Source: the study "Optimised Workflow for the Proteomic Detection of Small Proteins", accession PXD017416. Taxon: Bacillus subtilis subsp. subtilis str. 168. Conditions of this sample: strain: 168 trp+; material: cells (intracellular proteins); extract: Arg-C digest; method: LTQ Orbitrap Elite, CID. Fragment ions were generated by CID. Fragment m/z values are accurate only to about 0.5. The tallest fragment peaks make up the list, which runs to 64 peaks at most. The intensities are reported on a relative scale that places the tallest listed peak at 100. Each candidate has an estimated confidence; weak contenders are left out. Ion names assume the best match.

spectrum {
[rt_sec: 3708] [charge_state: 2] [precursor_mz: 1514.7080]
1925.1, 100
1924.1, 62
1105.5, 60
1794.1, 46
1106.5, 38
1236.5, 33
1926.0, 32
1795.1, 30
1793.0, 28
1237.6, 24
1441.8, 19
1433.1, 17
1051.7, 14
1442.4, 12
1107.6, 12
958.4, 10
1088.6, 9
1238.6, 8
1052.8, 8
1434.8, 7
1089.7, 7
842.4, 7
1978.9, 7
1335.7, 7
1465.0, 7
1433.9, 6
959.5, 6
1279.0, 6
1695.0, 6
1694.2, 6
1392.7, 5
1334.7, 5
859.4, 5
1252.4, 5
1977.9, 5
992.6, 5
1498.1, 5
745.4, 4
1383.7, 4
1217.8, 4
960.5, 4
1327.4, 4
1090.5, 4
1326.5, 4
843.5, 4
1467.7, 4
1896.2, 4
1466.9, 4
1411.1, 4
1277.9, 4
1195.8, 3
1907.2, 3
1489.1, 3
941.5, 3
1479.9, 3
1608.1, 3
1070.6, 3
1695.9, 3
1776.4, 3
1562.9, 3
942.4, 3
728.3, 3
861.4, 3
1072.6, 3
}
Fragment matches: 1051.7 (b10) | 1052.8 (b10 iso1) | 1088.6 (y10-NH3) | 1089.7 (y10-NH3 iso1) | 1105.5 (y10) | 1106.5 (y10 iso1) | 1236.5 (y11) | 1237.6 (y11 iso1) | 1335.7 (y12) | 1433.9 (b14) | 1562.9 (b15) | 1793.0 (b17) | 1924.1 (b18) | 1977.9 (y18) | 1978.9 (y18 iso1)
Sequence: TTDVTGIIHLPEGVEMVMPGDNTEMNVE
Confidence: strong
Precursor error: +4.6 ppm
Backbone bonds with an ion: 6 of 27
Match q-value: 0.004
Organism: Bacillus subtilis
Observed mass: 3027.401 Da